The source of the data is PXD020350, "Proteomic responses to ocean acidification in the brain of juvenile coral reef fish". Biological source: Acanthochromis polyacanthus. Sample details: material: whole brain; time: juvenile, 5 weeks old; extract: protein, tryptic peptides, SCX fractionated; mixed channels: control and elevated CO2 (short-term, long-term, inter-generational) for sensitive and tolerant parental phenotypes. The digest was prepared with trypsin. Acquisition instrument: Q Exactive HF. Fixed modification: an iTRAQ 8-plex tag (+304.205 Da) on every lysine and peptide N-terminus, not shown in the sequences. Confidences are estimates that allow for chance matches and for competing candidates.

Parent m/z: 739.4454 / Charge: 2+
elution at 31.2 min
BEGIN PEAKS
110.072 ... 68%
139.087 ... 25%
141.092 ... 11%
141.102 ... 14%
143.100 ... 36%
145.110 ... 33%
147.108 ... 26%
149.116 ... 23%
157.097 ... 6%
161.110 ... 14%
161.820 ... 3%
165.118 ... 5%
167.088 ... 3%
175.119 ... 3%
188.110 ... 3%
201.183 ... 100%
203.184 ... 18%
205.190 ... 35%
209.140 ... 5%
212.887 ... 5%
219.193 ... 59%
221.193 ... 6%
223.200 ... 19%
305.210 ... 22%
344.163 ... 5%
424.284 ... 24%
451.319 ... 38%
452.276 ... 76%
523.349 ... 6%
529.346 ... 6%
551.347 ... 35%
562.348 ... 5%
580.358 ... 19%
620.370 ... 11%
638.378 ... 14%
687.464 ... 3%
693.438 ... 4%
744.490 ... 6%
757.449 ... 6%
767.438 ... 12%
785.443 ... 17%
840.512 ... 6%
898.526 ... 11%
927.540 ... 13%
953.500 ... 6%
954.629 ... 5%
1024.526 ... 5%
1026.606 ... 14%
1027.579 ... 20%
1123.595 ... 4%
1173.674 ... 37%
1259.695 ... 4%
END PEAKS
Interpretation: FVSFIEK
Reliability: 99%
Chemical formula: C57[13C]14H112N14[15N]2O17 | Precursor error: -2.7 ppm | Cleavages seen: 6 of 6 | Protein match: Neuronal intermediate filament family member 1 (A0A3Q1FXX1) | Protein positions: 107-113 | Precursor neutral mass: 1476.876 Da
Fragment annotation:
452.28,b1
451.32,y1
551.35,b2
424.28,a1
305.21,whole tag
1027.58,b6
580.36,y2
785.44,b4
1026.61,y6
638.38,b3
927.54,y5
767.44,b4-H2O
620.37,b3-H2O
898.53,b5
840.51,y4
523.35,a2
757.45,a4
562.35,y2-H2O
693.44,y3
Probably co-isolated: GLIVGPIHVAPPDDAVALR (3+), giving y1 175.12, y5 529.35, b4 687.46, b5 744.49, y9 953.50, b7 954.63